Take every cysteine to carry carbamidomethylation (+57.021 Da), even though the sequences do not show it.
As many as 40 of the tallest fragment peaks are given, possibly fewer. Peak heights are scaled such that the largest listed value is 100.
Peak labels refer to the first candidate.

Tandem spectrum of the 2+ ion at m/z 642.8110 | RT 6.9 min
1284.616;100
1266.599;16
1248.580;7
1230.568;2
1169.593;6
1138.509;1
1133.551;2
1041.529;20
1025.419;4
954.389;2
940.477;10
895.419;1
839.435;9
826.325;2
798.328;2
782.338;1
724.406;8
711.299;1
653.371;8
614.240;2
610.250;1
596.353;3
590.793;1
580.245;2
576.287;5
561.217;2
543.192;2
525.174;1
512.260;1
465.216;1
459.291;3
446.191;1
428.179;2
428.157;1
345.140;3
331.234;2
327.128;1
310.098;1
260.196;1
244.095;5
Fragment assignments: y2 +LK (260.196) | y3 +A (331.234) | y4 +Q (459.291) | y5 +H (596.353) | y6 +G (653.371) | y7 +A (724.406) | y8 +D (839.435) | y9 +T (940.477) | y10 +T (1041.529) | y11 +Q (1169.593) | b2 +DQ (244.095) | b3 +T (345.140) | b4 +T (446.191) | b5 +D (561.217) | b8 +AGH (826.325) | b9 +Q (954.389) | b10 +A (1025.419) | b11 +L (1138.509) | y10-H2O^2 (512.260) | y11-H2O^2 (576.287) | b3-H2O (327.128) | b4-H2O (428.179) | b6-H2O (614.240) | prec (1284.616)
Assignment: DQTTDAGHQALK
P(correct): 0.99
Competing matches: n/a
Modified residues: none
Elemental formula: C52H85N17O21
Share of listed intensity explained: 82%
Bond coverage: 11 of 11
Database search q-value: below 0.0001
Species: Akkermansia muciniphila
Precursor neutral mass: 1283.607 Da

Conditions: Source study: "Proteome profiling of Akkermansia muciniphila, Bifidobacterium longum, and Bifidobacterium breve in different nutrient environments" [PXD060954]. organism=Akkermansia muciniphila ATCC BAA-835. The sample: strain: ATCC BAA-835; treatment: monoculture; medium: BHI base medium; material: cell pellet; time: 24 h. Digested with trypsin. Analysis was carried out on timsTOF Pro.